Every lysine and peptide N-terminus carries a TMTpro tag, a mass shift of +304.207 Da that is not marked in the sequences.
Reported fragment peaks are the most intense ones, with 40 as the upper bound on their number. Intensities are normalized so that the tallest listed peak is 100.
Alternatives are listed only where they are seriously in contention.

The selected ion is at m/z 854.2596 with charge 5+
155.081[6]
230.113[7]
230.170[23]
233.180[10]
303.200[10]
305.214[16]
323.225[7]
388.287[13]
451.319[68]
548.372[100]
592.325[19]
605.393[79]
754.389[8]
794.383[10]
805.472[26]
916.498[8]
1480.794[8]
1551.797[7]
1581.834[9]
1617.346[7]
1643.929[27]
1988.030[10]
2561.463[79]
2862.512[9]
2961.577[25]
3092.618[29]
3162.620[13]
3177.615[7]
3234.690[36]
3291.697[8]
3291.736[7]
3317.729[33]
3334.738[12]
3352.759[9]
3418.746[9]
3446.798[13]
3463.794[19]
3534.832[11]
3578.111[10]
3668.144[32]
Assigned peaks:
mz,ion
451.319,y1 +K
548.372,y2 +P
605.393,y3 +G
303.200,y3++
805.472,y5 +AE
592.325,b3 +TAD
794.383,b5 +SD
1480.794,b18++
1581.834,b20++ +MA
1617.346,b21++ +A
3334.738,b22 +T
916.498,y6-NH3
155.081,int(GP)
230.113,int(TQ)
305.214,intact tag
Match: TADSDRDVFNEKPSKEEVMAATQAEGPK, probability 90%
Modifications: only the fixed ones; Elemental formula: C159[13C]28H304N40[15N]8O61S; Theoretical neutral mass: 4266.2584 Da; Precursor mass error: +0.7 ppm; Share of listed intensity explained: 46%; Cleavages seen: 10 of 27; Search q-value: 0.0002; From protein: Peptidylprolyl isomerase domain and WD repeat-containing protein 1 (Ppwd1, Q8CEC6); Measured neutral mass: 4266.262 Da; Order taken from the database: T1-D3, S4-D5, R6-V18, M19-A20, A24-E25

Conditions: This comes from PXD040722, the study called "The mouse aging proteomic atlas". Sample species: Mus musculus. Conditions of this sample: strain: C57BL/6J; genotype: wild type; mixed in run: ages 6, 15, 24 and 30 months. The protease here was trypsin. Mass spectrometer: Orbitrap Fusion Lumos.